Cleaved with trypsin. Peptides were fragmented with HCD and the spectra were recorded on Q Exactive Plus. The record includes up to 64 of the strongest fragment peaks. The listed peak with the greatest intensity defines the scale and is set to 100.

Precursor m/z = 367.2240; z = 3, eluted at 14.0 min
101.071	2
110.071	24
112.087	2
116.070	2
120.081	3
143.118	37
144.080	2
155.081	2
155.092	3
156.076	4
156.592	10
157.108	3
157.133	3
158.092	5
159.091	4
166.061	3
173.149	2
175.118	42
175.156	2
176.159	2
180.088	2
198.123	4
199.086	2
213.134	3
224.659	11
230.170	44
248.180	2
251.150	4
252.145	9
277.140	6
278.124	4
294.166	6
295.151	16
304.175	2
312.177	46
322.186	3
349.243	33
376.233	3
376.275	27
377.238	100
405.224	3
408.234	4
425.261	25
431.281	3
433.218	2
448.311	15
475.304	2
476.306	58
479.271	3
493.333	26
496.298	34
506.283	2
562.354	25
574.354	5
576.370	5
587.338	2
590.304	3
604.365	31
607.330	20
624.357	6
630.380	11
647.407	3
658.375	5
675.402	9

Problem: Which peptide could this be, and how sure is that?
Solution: [+229.1629]-FVQAIHR
Probability: 99%
Other contenders: none close

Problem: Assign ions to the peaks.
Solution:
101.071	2 [imm(Q)]
110.071	24 [imm(H)]
112.087	2 [imm(R-NH3)]
116.070	2 [?]
120.081	3 [imm(F)]
143.118	37 [?]
144.080	2 [?]
155.081	2 [?]
155.092	3 [?]
156.076	4 [?]
156.592	10 [y2++]
157.108	3 [y1-H2O+]
157.133	3 [?]
158.092	5 [y1-NH3+]
159.091	4 [?]
166.061	3 [?]
173.149	2 [?]
175.118	42 [y1+]
175.156	2 [?]
176.159	2 [?]
180.088	2 [?]
198.123	4 [?]
199.086	2 [?]
213.134	3 [y3++]
224.659	11 [?]
230.170	44 [whole tag]
248.180	2 [?]
251.150	4 [internal IH]
252.145	9 [?]
277.140	6 [?]
278.124	4 [?]
294.166	6 [y2-H2O+]
295.151	16 [y2-NH3+]
304.175	2 [?]
312.177	46 [y2+]
322.186	3 [internal AIH]
349.243	33 [a1+]
376.233	3 [?]
376.275	27 [?]
377.238	100 [b1+]
405.224	3 [?]
408.234	4 [y3-NH3+]
425.261	25 [y3+]
431.281	3 [?]
433.218	2 [?]
448.311	15 [a2+]
475.304	2 [?]
476.306	58 [b2+]
479.271	3 [y4-NH3+]
493.333	26 [?]
496.298	34 [y4+]
506.283	2 [?]
562.354	25 [?]
574.354	5 [?]
576.370	5 [a3+]
587.338	2 [b3-NH3+]
590.304	3 [?]
604.365	31 [b3+]
607.330	20 [y5-NH3+]
624.357	6 [y5+]
630.380	11 [?]
647.407	3 [a4+]
658.375	5 [b4-NH3+]
675.402	9 [b4+]

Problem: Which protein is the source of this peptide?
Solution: CDP-diacylglycerol--glycerol-3-phosphate 3-phosphatidyltransferase (CTHT_0027700, G0S776, Chaetomium thermophilum), residues 354 to 360.

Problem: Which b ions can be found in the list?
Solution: b1, b2, b3 and b4.

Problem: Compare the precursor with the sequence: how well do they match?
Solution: Using the theoretical m/z of 367.2240, one obtains an error of +0.1 ppm.

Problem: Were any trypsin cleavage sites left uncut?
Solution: Zero missed sites.